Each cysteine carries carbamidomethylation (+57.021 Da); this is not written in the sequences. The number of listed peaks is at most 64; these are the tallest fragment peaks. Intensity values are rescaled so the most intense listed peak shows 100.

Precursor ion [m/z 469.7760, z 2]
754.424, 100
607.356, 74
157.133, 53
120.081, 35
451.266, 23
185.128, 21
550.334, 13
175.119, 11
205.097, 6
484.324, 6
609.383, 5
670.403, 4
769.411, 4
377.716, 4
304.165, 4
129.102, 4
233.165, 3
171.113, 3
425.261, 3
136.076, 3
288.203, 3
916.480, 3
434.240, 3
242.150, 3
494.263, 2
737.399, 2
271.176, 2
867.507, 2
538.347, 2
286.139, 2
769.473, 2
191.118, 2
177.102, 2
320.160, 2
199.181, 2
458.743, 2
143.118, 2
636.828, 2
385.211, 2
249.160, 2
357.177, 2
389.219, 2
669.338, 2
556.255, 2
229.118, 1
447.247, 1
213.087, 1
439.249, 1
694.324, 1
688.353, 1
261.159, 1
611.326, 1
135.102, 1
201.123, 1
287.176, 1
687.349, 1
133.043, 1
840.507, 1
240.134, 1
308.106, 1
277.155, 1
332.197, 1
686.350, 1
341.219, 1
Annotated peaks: y1 at 175.119; y2 at 288.203; y3 at 451.266; y4 at 550.334; y5 at 607.356; y6 at 754.424; y6^2 at 377.716; y7 at 867.507; b2 at 185.128; b3 at 332.197; b4 at 389.219; y2-NH3 at 271.176; y3-NH3 at 434.240; y6-NH3 at 737.399; a2 at 157.133; int. FG-CO at 177.102; int. FG at 205.097; int. LF-CO at 233.165; int. YI-CO at 249.160; int. LF at 261.159; int. YI at 277.155; int. FGV at 304.165; int. GVY at 320.160; imm F at 120.081; imm Y at 136.076
Peptide: ALFGVYIR [secure, 99%]
Share of listed intensity explained: 82% | Bonds covered: 7 of 7 | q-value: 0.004 | Protein: Teneurin-2 (TENM2, Q9NT68) | Protein positions: 489-496 | Protein's organism: Homo sapiens | Neutral mass: 937.537 Da | Order not fixed by the main ion series: none

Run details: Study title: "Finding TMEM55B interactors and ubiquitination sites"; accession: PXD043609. Source species: Homo sapiens. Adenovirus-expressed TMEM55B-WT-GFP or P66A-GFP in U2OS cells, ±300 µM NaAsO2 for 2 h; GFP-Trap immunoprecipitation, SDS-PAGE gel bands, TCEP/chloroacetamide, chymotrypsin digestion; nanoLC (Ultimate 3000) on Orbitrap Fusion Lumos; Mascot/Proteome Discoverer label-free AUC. Sample details: strain: U2OS; material: cells; genotype: overexpression of TMEM55B-GFP; extract: GFP immunoprecipitation, gel bands. MS instrument: Orbitrap Fusion Lumos | fragmentation: HCD.